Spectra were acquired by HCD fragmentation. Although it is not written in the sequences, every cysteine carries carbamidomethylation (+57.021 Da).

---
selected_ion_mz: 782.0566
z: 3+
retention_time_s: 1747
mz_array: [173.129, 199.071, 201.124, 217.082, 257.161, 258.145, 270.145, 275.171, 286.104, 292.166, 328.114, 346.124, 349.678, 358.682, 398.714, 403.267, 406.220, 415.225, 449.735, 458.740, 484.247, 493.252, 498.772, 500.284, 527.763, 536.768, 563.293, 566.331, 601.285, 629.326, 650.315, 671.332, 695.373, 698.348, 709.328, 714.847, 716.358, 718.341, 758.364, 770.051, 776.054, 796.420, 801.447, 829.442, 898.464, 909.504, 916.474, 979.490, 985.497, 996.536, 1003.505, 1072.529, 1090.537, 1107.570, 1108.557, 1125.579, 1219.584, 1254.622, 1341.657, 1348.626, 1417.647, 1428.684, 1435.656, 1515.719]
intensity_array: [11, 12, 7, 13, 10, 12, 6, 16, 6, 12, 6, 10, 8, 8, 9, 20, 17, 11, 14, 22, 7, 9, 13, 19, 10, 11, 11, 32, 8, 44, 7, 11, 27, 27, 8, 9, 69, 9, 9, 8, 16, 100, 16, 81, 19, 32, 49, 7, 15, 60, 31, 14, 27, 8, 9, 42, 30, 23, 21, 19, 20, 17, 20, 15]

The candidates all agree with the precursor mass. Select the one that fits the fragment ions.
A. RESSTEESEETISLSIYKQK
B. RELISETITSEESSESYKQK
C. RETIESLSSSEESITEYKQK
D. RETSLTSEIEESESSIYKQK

C (RETIESLSSSEESITEYKQK). Matched b and y ions: 3 for A, 7 for B, 32 for C and 4 for D.

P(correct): 99%
Ions assigned: 796.420 y6, 829.442 b7, 716.358 b6, 996.536 y8, 916.474 b8, 629.326 b5, 1125.579 y9, 566.331 y4, 909.504 y7, 1003.505 b9, 1219.584 b11, 695.373 y5, 698.348 b6-H2O, 1090.537 b10, 1254.622 y10, 458.740 b8²⁺, 1341.657 y11, 403.267 y3, 1417.647 b13-H2O, 1435.656 b13, 1348.626 b12, 898.464 b8-H2O, 500.284 b4, 406.220 b7-H2O²⁺, 1428.684 y12, 776.054 parent-H2O³⁺, 801.447 a7, 275.171 y2, 1515.719 y13, 985.497 b9-H2O, 1072.529 b10-H2O, 449.735 b8-H2O²⁺, 217.082 internal ES, 498.772 y8²⁺, 292.166 internal YK, 199.071 internal ES-H2O, 258.145 y2-NH3, 415.225 b7²⁺, 536.768 b10-H2O²⁺, 173.129 internal SL-CO, 563.293 y9²⁺, 671.332 y11²⁺, 346.124 internal SEE, 257.161 y2-H2O, 758.364 y13²⁺, 714.847 y12²⁺, 1108.557 y9-NH3, 493.252 b9-H2O²⁺, 398.714 y6²⁺, 709.328 b13-H2O²⁺, 349.678 b6-H2O²⁺, 601.285 b11-H2O²⁺, 1107.570 y9-H2O, 358.682 b6²⁺, 201.124 internal SL, 979.490 y17²⁺, 328.114 internal SEE-H2O